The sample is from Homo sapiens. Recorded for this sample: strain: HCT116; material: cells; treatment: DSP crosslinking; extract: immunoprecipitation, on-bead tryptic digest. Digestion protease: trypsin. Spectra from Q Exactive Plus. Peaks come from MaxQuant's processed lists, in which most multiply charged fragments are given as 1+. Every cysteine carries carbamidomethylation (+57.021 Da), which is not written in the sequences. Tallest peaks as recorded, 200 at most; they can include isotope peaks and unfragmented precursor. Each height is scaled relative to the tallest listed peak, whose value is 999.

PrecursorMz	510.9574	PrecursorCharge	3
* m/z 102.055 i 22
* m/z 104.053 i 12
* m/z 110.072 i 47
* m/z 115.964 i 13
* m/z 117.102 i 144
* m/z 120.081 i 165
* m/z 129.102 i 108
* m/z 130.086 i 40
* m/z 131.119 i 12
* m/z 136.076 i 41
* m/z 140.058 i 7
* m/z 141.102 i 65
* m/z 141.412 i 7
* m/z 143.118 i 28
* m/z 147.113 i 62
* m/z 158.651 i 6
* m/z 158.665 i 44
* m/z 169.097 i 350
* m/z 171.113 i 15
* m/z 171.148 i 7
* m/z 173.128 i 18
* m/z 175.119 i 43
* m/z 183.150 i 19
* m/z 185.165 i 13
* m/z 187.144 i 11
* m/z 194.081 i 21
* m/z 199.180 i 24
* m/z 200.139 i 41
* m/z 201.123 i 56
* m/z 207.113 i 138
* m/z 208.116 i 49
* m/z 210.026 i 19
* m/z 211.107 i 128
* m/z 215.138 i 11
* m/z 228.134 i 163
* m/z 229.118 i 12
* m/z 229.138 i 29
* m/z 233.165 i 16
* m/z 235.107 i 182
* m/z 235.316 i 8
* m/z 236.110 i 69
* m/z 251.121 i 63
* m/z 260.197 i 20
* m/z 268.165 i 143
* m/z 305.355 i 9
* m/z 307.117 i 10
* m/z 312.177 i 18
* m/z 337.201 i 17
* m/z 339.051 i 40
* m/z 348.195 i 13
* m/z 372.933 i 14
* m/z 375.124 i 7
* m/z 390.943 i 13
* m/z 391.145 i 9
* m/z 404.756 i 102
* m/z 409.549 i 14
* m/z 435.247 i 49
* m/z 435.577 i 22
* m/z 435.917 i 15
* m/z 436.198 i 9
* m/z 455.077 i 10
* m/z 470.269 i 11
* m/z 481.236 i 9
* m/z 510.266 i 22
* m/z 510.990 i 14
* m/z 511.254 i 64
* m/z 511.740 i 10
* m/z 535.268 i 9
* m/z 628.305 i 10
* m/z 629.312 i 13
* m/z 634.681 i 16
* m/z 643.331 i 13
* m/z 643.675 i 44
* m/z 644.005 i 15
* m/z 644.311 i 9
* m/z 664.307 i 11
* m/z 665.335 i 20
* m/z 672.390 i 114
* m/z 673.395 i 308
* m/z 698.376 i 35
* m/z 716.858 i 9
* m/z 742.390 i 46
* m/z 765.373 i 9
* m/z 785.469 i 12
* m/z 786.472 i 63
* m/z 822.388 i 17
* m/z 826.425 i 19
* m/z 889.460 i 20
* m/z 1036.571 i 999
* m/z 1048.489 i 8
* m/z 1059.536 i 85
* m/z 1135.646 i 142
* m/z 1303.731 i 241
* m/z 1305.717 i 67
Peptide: VQPAVPLQCLLHR (prob. 0.99)
Modified residues: only the fixed ones
Chemical formula: C68H115N21O17S
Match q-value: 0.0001
Taxon: Homo sapiens
Order not fixed by the main ion series: V1-Q2, P3-A4, C9-L11
Marked peaks: y8 (1036.57), y11 (1303.73), b2 (228.13), internal-PAV (268.17), y9 (1135.65), b2-17 (211.11), y11^3 (435.25), H immonium (110.07), y1 (175.12), a2 (200.14), y5 (698.38), b2 isotope (229.14), y6 (826.43), y2 (312.18), y7^2 (470.27)